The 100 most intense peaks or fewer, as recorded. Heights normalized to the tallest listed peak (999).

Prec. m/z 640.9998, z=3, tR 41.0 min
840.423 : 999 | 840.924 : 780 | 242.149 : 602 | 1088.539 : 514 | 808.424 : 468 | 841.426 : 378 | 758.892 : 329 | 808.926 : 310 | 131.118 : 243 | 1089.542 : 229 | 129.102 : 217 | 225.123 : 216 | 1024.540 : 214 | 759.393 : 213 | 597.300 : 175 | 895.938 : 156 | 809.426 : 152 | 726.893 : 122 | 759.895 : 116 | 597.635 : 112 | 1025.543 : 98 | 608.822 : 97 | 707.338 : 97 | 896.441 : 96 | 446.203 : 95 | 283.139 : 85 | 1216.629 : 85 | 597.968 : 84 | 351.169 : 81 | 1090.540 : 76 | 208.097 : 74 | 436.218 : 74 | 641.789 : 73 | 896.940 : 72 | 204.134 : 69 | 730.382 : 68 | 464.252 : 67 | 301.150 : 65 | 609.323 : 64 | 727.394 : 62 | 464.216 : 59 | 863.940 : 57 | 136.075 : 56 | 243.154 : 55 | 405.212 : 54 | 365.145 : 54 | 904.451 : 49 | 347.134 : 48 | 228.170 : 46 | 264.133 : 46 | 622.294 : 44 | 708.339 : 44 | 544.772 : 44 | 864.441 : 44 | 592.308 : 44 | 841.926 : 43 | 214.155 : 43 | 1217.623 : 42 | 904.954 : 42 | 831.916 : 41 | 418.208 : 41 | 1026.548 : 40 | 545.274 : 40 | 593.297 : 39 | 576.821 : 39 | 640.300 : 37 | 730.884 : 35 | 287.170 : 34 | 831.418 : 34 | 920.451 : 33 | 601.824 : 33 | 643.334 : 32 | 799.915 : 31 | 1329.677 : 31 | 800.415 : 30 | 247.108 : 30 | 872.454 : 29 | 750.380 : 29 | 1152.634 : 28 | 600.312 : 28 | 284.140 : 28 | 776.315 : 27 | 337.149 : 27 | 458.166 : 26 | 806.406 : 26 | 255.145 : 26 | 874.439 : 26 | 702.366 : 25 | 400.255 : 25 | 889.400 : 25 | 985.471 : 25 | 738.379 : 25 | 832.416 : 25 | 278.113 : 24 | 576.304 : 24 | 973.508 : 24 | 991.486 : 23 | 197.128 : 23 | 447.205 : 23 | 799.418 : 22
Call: IQYGGSVKPANVNELM[Oxidation]GK
Confidence: 99%
Calculated monoisotopic mass: 1919.9775 Da
Cleavages seen: 14 of 17
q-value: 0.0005
Measured neutral mass: 1919.978 Da
Peaks accounted for: 204.13 is y2, 351.17 is y3, 464.25 is y4, 593.30 is y5, 707.34 is y6, 806.41 is y7, 920.45 is y8, 991.49 is y9, 1088.54 is y10, 544.77 is y10^2+, 1216.63 is y11, 608.82 is y11^2+, 730.38 is y14^2+, 758.89 is y15^2+, 840.42 is y16^2+, 904.45 is y17^2+, 242.15 is b2, 405.21 is b3, 129.10 is y1-H2O, 287.17 is y3-CH4SO, 400.26 is y4-CH4SO, 1024.54 is y10-CH4SO, 1152.63 is y11-CH4SO, 576.82 is y11-CH4SO^2+, 600.31 is y11-NH3^2+, 726.89 is y15-CH4SO^2+, 750.38 is y15-NH3^2+, 808.42 is y16-CH4SO^2+, 831.42 is y16-H2O^2+, 831.92 is y16-NH3^2+, 872.45 is y17-CH4SO^2+, 895.94 is y17-NH3^2+, 225.12 is b2-NH3, 214.16 is a2, 228.17 is VK internal, 278.11 is YGG internal, 283.14 is PAN internal, 301.15 is GGSV internal, 365.15 is YGGS internal, 136.08 is imm Y, 243.15 is b2 M+1, 284.14 is PAN internal M+1, 545.27 is y10^2+ M+1, 609.32 is y11^2+ M+1, 708.34 is y6 M+1, 727.39 is y15-CH4SO^2+ M+1, 730.88 is y14^2+ M+1, 759.39 is y15^2+ M+1, 759.90 is y15^2+ M+2, 808.93 is y16-CH4SO^2+ M+1, 809.43 is y16-CH4SO^2+ M+2, 832.42 is y16-NH3^2+ M+1, 840.92 is y16^2+ M+1, 841.43 is y16^2+ M+2, 841.93 is y16^2+ M+3, 896.44 is y17-NH3^2+ M+1, 896.94 is y17-NH3^2+ M+2, 904.95 is y17^2+ M+1, 1025.54 is y10-CH4SO M+1, 1026.55 is y10-CH4SO M+2, 1089.54 is y10 M+1, 1090.54 is y10 M+2, 1217.62 is y11 M+1

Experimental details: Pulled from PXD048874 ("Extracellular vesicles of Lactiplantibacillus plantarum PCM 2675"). Proteolysis: trypsin. Instrument: Q Exactive HF.